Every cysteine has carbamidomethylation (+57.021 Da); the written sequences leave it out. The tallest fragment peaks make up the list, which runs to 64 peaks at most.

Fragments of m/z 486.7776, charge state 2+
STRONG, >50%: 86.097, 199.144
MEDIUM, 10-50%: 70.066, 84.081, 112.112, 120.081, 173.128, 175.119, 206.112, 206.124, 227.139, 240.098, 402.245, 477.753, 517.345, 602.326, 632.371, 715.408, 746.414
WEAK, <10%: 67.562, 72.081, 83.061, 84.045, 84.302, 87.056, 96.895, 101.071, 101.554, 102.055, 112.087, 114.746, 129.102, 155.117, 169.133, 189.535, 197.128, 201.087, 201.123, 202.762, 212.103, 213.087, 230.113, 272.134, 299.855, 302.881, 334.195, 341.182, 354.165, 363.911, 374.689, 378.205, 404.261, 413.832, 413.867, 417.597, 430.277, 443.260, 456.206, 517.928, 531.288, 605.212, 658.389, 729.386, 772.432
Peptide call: [+26.0157]-SLNDITKR
ID confidence: tentative, 50%
Precursor neutral mass: 971.541 Da
Peak assignments: [(175.119, "y1"), (404.261, "y3"), (517.345, "y4"), (632.371, "y5"), (746.414, "y6"), (227.139, "b2"), (341.182, "b3"), (456.206, "b4"), (729.386, "y6-NH3"), (199.144, "a2"), (84.081, "immonium K-NH3"), (86.097, "immonium L/I"), (87.056, "immonium N"), (112.087, "immonium R-NH3")]

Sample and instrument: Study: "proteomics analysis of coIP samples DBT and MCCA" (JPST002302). The biological material was derived from Mus musculus. Conditions of this sample: genotype: wild type; treatment: IgG control pull-down. The sample was digested using trypsin. The mass spectrometer used was Q Exactive, with HCD as the fragmentation method.